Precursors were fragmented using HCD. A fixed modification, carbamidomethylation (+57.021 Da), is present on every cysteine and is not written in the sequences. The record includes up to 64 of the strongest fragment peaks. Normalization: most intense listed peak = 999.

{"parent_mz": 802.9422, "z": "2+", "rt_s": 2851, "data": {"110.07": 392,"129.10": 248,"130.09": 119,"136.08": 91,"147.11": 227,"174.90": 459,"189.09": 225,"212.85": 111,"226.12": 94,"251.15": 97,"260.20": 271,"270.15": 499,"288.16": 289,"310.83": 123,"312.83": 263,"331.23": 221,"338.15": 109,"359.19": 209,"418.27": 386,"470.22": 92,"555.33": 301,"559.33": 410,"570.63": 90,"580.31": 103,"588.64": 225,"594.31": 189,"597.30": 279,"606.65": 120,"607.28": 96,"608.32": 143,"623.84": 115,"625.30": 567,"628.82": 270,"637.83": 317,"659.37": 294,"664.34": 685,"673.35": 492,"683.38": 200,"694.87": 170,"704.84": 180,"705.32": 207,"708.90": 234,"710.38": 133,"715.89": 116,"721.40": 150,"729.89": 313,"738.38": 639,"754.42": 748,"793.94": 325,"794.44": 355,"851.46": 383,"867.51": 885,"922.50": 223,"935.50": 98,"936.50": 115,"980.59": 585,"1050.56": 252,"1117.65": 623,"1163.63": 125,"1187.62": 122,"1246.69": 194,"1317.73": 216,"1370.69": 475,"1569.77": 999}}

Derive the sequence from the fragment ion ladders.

The uncharged mass of the precursor at m/z 802.9422 (2+) is 1603.870 Da.

y series from the C-terminal end, starting value H2O + H+ (19.018):
y1 147.11: +128.09 = K
y2 260.20: +113.09 = L/I
y3 331.23: +71.03 = A
y4 418.27: +87.04 = S
y5 555.33: +137.06 = H
y6 683.38: +128.05 = Q
y7 754.42: +71.04 = A
y8 867.51: +113.09 = L/I
y9 980.59: +113.08 = L/I
y10 1117.65: +137.06 = H
y11 1246.69: +129.04 = E
y12 1317.73: +71.04 = A
Subtract the last y ion from the whole peptide (MH+): 287.15 = a gap, perhaps M + R

b-ion series, N-terminus onward, starting at 1.007 (a proton):
b2 189.09: +188.08 = a gap, perhaps S + T
b3 288.16: +99.07 = V
b4 359.19: +71.03 = A
b6 625.30: +266.11 = a gap, perhaps E + H
b7 738.38: +113.08 = L/I
b8 851.46: +113.08 = L/I
b9 922.50: +71.04 = A
b10 1050.56: +128.06 = Q
b11 1187.62: +137.06 = H

So far the sequence reads [188.08]VAEHLLAQHSALK, with masses in place of the unread parts. L = Leu or Ile.

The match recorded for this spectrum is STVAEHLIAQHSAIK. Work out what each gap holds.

188.08 Da is ST, whose residues add up to 188.080.
Whole peptide: calculated 1603.868 Da, measured 1603.870.

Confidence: 0.99
Assigned peaks: 867.51 -> y8, 754.42 -> y7, 664.34 -> b13-H2O++, 738.38 -> b7, 1117.65 -> y10, 980.59 -> y9, 625.30 -> b6, 270.15 -> b3-H2O, 673.35 -> b13++, 559.33 -> y10++, 110.07 -> H immonium, 418.27 -> y4, 851.46 -> b8, 794.44 -> parent-H2O++ 13C, 793.94 -> parent-H2O++, 637.83 -> b12++, 729.89 -> b14++, 555.33 -> y5, 659.37 -> y12++, 288.16 -> b3, 597.30 -> a6, 260.20 -> y2, 628.82 -> b12-H2O++, 1050.56 -> b10, 129.10 -> y1-H2O, 708.90 -> y13++, 147.11 -> y1, 189.09 -> b2, 922.50 -> b9, 331.23 -> y3, 1317.73 -> y12, 359.19 -> b4, 683.38 -> y6, 1246.69 -> y11, 594.31 -> b11++, 710.38 -> a7, 1187.62 -> b11, 130.09 -> y1-NH3, 623.84 -> y11++, 338.15 -> AEH internal, 251.15 -> HL internal, 607.28 -> b6-H2O, 470.22 -> b5-H2O